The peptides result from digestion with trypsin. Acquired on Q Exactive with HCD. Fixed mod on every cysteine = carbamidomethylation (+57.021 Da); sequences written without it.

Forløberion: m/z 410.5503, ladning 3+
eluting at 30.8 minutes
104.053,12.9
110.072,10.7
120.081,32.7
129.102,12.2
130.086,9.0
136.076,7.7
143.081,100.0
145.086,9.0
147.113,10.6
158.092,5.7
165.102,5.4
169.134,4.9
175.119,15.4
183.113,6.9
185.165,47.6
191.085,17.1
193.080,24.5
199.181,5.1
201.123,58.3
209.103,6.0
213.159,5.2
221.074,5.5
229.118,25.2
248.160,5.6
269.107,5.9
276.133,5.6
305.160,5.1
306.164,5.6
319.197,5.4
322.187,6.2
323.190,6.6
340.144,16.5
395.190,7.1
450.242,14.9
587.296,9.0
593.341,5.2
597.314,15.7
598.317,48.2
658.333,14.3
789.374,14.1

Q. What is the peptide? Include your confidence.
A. VIDLMAHMATK
Assignment confidence: very high, 99%

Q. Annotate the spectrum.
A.
- 147.113: y1
- 248.160: y2
- 319.197: y3
- 450.242: y4
- 587.296: y5
- 658.333: y6
- 789.374: y7
- 395.190: y7^2
- 213.159: b2
- 129.102: y1-18
- 130.086: y1-17
- 185.165: a2
- 340.144: MAH internal
- 104.053: M immonium
- 110.072: H immonium

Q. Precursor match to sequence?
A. The expected m/z is 410.5509, making the error -1.4 ppm.